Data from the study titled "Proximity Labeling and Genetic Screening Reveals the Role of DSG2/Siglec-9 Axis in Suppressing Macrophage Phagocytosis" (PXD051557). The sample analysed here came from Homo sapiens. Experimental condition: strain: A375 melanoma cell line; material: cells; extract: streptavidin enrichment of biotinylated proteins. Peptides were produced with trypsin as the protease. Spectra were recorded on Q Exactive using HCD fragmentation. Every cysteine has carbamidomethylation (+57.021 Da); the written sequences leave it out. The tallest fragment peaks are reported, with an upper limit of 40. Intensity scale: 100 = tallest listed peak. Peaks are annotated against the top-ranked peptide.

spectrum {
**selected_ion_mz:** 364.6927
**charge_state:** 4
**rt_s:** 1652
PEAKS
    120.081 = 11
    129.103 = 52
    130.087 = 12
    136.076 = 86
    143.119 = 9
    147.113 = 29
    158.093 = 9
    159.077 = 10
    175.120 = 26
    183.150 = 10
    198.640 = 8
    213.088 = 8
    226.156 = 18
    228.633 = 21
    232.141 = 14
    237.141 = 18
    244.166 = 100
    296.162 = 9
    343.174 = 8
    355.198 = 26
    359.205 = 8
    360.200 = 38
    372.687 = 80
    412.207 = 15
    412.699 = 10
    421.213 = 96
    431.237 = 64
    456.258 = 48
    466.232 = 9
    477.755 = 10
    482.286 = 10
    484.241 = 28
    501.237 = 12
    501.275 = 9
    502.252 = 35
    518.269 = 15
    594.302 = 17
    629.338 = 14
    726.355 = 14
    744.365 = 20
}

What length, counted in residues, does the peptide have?
12 residues in total.

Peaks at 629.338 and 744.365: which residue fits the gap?
The gap comes to 115.027. The residue that fits is aspartate (D), residue mass 115.027.

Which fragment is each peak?
129.103 y1-18 | 130.087 y1-17 | 147.113 y1 | 213.088 int DP | 226.156 y2-18 | 244.166 y2 | 355.198 y3-18 | 372.687 b6^2 | 412.207 b7-18^2 | 412.699 b7-17^2 | 421.213 b7^2 | 477.755 b8^2 | 484.241 y4-18 | 502.252 y4 | 629.338 b5 | 726.355 b6-18 | 744.365 b6

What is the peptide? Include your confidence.
RSEQKDPLEEPK
Probability correct: 99%
Next best: none

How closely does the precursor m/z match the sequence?
The theoretical m/z is 364.6914, which gives an error of +3.5 ppm.